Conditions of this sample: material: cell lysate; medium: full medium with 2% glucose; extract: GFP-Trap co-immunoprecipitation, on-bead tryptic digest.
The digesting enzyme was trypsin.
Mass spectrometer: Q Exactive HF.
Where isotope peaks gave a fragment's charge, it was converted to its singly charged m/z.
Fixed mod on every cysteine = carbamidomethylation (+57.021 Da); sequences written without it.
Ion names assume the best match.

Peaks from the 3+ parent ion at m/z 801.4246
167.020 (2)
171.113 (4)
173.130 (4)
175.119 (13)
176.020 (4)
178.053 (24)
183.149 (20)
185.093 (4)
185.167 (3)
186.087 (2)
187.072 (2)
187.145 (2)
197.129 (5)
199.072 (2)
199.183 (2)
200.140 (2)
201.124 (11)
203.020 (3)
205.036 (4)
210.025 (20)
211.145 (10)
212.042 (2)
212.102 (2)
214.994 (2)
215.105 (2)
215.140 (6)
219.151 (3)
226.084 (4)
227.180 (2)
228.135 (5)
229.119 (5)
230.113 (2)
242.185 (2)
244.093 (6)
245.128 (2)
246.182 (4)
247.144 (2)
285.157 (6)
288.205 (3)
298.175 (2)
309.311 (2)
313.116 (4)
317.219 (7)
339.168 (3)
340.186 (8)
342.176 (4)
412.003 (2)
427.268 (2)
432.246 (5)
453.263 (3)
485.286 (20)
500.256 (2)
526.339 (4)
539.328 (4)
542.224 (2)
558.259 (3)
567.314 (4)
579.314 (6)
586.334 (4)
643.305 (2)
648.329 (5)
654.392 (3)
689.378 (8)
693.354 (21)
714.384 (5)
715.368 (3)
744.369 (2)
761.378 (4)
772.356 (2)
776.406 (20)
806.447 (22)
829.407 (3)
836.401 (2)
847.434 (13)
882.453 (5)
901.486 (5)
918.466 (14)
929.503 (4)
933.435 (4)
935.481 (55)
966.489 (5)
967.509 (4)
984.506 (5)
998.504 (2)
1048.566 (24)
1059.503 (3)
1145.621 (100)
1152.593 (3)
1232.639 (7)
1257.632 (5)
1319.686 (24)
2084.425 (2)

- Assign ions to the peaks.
  246.182	y2
317.219	y3
432.246	y4
579.314	y5
693.354	y6
806.447	y7
935.481	y8
1048.566	y9
1145.621	y10
1232.639	y11
1319.686	y12
242.185	b2
427.268	b4
526.339	b5
654.392	b6
984.506	b9
1257.632	b12
918.466	y8-NH3
966.489	b9-H2O
1152.593	b11-H2O
171.113	internal AV
183.149	internal PI-CO
185.093	internal SP
186.087	internal NA
187.072	internal DA
200.140	internal VQ-CO
211.145	internal PI
226.084	internal NE-H2O
228.135	internal VQ
244.093	internal NE
285.157	internal NAV
298.175	internal SPI
340.186	internal PIE
342.176	internal VQN
567.314	internal PIELN
714.384	internal PIELNF

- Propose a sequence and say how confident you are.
  LKNAVQNESVSSPIELNFDAVK
Confidence: secure, 99%

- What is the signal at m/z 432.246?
  Peak m/z 432.246 -> y4: the last 4 residues (DAVK), charge 1+.

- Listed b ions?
  b2, b4, b5, b6, b9 and b12.

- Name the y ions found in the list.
  y2, y3, y4, y5, y6, y7, y8, y9, y10, y11 and y12.